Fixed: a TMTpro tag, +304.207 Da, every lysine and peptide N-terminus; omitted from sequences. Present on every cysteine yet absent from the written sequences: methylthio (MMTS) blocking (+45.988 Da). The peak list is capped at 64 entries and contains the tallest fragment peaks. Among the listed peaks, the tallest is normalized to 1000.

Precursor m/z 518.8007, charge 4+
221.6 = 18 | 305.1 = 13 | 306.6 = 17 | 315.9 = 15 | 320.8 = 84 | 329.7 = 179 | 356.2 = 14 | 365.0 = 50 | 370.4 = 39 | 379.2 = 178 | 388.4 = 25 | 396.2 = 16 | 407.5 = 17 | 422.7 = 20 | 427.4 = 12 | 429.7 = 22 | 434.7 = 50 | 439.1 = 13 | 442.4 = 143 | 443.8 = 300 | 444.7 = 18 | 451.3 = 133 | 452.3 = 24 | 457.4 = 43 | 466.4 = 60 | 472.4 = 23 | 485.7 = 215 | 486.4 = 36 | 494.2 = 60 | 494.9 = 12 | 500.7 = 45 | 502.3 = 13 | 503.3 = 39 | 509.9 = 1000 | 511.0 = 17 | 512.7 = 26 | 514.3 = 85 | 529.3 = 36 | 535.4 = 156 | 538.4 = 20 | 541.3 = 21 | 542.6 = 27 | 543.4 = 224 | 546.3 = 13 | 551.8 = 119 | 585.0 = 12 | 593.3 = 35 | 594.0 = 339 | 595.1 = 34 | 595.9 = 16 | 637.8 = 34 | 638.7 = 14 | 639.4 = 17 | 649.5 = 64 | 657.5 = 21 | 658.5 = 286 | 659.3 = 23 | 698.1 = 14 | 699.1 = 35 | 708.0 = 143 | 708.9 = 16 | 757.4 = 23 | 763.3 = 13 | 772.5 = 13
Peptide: HSEVETDSKK - 99%
Elemental formula: C71[13C]21H153N17[15N]6O29; Monoisotopic mass: 2071.1731 Da; Share of listed intensity explained: 39%; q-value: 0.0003; Organism: Homo sapiens; Residues the ladder does not order: T6-D7, S8-K9
Peak annotations: 329.7 (b3(2+)); 379.2 (b4(2+)); 442.4 (b1); 443.8 (b5(2+)); 451.3 (y1); 452.3 (y1 isotope); 529.3 (b2); 551.8 (b7(2+)); 594.0 (y5(2+)); 658.5 (b3 or y6(2+)); 708.0 (y7(2+)); 757.4 (b4)

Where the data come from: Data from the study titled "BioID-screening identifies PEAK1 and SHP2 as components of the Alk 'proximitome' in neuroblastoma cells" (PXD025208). organism=Homo sapiens. Streptavidin pull-down of biotinylated proteins, on-bead LysC/trypsin digestion, TMTpro 16-plex labelling, high-pH reversed-phase fractionation into 5 fractions; nanoLC C18 on Orbitrap Fusion Lumos, SPS-MS3 reporter quantitation. Experimental condition: strain: neuroblastoma cell line expressing inducible ALK-BirA*; material: cells; extract: streptavidin pull-down of biotinylated proteins. Proteolytic enzyme: trypsin. Instrument: Orbitrap Fusion Lumos; fragmentation: CID. Expect fragment mass errors of up to 0.5 m/z.